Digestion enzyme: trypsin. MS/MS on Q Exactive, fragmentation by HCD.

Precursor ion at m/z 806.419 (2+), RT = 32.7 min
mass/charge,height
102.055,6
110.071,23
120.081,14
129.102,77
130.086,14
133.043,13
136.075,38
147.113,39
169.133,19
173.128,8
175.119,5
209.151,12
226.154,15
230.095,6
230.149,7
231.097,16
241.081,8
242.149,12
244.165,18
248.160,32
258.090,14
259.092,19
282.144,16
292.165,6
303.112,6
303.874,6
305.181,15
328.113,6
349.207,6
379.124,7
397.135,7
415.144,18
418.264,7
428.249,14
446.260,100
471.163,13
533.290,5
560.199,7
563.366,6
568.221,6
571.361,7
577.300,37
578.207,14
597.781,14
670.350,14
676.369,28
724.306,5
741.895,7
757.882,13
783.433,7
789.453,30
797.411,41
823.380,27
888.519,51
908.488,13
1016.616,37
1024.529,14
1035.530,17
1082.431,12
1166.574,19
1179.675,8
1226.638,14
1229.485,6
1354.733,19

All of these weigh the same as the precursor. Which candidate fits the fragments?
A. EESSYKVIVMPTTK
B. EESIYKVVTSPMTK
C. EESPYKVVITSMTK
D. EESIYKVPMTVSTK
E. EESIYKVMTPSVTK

EESSYKVIVMPTTK, candidate A.

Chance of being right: 99%
Fragment annotation:
102.055	a1
129.102	y1-H2O
130.086	y1-NH3
136.075	imm. Y
147.113	y1
230.149	y2-H2O
231.097	a2
241.081	b2-H2O
248.160	y2
259.092	b2
292.165	internal YK
328.113	b3-H2O
349.207	y3
415.144	b4-H2O
428.249	y4-H2O
446.260	y4
577.300	y5
578.207	b5-H2O
676.369	y6
724.306	b6
741.895	y13 2+
789.453	y7
797.411	parent-H2O 2+
823.380	b7
888.519	y8
1016.616	y9
1035.530	b9
1166.574	b10
1179.675	y10